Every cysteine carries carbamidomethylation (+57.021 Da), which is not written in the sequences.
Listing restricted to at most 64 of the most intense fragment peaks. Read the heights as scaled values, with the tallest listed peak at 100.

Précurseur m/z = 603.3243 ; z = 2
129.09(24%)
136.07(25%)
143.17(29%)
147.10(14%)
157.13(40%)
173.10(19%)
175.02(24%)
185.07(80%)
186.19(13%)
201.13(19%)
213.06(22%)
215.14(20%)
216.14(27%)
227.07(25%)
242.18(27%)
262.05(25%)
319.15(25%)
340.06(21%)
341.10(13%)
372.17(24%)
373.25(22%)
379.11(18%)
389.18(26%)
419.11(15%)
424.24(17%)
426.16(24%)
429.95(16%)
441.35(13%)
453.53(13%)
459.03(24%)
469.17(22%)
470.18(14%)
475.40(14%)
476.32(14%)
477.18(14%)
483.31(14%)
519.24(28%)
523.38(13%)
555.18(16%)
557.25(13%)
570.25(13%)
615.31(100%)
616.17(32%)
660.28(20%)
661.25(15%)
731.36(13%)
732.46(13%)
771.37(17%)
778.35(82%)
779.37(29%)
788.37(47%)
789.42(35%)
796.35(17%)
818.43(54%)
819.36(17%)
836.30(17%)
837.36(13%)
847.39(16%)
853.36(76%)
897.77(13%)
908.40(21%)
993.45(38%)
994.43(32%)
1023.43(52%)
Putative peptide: VISQYPELEK (99%)
PTMs: none
Molecular formula: C55H88N12O18
Precursor error: +0.1 ppm
Intensity explained: 30%
Bond coverage: 5 of 9
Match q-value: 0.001
Protein: Molybdopterin synthase sulfur carrier subunit (Tery_4347, Q10WN5)
Residues: 42-51
Organism: Trichodesmium erythraeum
Order taken from the database: V1-I2, S3-Q4, P6-E7, L8-E9
Ion assignments: y1-H2O+ (129.09), Y immonium (136.07), y1+ (147.10), a2+ (185.07), b2+ (213.06), y3-NH3+ (372.17), y3+ (389.18), y5+ (615.31), y5+ isotope (616.17), y6+ (778.35), y6+ isotope (779.37), y8+ (993.45)

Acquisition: In terms of species, the sample is from Trichodesmium erythraeum IMS101. Conditions of this sample: strain: IMS101. Protease: trypsin. Which instrument? Orbitrap Fusion. Fragment masses are of low resolution, good to about 0.5 m/z.